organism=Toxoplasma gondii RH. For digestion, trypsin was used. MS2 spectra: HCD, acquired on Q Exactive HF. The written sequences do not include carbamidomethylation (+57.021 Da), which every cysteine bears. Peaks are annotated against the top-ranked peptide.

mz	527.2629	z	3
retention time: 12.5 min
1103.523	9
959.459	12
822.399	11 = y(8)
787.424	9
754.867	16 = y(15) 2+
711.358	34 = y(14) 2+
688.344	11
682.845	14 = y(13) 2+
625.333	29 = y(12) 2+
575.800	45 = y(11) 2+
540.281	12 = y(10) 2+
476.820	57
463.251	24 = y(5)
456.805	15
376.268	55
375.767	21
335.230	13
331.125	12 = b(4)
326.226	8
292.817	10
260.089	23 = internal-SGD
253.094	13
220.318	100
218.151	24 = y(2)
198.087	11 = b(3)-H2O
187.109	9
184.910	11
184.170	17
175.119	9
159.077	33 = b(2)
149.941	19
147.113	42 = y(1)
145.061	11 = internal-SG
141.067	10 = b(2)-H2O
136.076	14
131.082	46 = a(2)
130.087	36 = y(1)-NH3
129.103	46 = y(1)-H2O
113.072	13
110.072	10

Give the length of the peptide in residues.
16 amino acid residues.

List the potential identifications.
ASGDVATRPFDSGTAK (0.99)

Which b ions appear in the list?
b2 and b4.

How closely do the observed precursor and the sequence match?
theoretical_mz=527.2619; error=+1.9 ppm.